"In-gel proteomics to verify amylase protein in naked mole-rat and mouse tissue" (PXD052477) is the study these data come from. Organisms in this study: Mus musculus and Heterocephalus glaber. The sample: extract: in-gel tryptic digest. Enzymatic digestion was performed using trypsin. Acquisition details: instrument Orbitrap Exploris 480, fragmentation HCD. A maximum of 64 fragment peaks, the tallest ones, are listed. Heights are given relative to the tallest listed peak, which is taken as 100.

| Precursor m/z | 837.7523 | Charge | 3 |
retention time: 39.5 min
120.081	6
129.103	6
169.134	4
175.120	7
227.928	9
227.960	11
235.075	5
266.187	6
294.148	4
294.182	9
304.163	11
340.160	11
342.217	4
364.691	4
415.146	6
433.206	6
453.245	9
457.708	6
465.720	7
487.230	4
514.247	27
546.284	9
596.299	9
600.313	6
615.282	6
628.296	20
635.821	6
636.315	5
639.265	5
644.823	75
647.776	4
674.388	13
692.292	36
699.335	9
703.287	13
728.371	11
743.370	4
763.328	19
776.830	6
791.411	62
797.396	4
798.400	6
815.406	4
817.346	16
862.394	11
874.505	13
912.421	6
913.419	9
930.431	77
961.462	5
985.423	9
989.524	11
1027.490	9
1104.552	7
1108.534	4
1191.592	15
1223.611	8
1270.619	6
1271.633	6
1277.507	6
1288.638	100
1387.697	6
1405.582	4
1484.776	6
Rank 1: IPNQFQSDPPVPSDDSIKIEER
Certainty: high
Mods: none | Chemical formula: C109H171N29O39 | Intensity explained: 67% | Bonds covered: 17 of 21 | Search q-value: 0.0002 | Measured neutral mass: 2510.235 Da
Peak annotations: 1288.64: y11; 930.43: b8; 644.82: y11²⁺; 791.41: y14²⁺; 1191.59: y10; 874.51: y7; 674.39: y5; 728.37: b6; 304.16: y2; 340.16: PNQ internal; 989.52: y8; 546.28: y4; 453.25: b4; 294.18: PPV internal; 1027.49: b9; 596.30: y10²⁺; 913.42: b8-NH3; 1223.61: b11; 1104.55: y9; 175.12: y1; 415.15: PSDD internal; 912.42: b8-H2O; 1271.63: y11-NH3; 1270.62: y11-H2O; 120.08: F immonium; 433.21: y3; 1387.70: y12; 600.31: b5; 635.82: y11-H2O²⁺; 1484.78: y13; 636.32: y11-NH3²⁺; 487.23: PNQF internal; 815.41: b7; 797.40: b7-H2O